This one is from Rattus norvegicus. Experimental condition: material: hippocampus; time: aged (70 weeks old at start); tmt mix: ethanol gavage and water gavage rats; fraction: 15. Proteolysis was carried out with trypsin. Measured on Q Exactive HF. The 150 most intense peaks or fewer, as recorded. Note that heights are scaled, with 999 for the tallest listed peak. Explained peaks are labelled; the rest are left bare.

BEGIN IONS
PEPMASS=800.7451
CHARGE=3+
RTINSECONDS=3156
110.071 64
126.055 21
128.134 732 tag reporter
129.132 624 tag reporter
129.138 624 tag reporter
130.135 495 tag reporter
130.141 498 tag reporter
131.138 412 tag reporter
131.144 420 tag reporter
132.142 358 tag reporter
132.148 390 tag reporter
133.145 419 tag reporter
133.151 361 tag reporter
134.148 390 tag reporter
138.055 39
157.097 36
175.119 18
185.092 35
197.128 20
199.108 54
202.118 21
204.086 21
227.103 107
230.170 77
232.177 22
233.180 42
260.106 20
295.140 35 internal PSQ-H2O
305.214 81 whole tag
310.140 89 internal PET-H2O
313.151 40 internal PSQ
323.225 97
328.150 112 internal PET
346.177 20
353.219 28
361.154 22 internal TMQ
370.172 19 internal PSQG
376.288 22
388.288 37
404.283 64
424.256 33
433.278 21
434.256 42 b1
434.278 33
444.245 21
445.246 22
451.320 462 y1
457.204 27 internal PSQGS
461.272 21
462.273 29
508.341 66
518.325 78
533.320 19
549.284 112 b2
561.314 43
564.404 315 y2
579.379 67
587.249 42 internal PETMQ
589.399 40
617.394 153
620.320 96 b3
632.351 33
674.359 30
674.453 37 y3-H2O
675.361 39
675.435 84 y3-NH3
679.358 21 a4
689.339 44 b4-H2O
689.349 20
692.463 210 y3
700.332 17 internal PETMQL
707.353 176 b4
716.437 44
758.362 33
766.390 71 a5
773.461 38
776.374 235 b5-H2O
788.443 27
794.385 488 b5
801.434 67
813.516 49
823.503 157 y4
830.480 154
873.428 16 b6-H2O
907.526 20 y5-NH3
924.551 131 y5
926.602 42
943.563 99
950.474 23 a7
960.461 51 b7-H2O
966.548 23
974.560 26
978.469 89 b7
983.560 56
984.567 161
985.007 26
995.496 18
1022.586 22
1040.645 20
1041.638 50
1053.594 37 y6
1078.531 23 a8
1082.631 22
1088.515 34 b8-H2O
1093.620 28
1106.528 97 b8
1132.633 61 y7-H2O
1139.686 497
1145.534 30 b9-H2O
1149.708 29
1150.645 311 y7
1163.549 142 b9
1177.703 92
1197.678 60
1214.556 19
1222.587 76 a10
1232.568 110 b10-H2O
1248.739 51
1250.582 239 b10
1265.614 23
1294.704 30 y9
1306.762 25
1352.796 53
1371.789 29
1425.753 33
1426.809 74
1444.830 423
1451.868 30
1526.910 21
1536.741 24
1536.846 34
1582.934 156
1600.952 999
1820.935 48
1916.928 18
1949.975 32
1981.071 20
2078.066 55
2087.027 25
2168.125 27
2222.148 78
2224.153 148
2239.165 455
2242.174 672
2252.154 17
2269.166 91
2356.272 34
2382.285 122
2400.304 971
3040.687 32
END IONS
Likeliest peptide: [+304.2071]-EDASSPSQGSPETMQLK[+304.2071]
How sure: 99%
Modified residues: a TMTpro tag on the N-terminus and a TMTpro tag on K17
Precursor error: -0.0 ppm
Share of listed intensity explained: 56%
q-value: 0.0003
Source protein: Y+L amino acid transporter 2 (Slc7a6, D3ZMM8)
Protein positions: 26-42
Neutral mass: 2399.213 Da
Order not fixed by the main ion series: P6-S7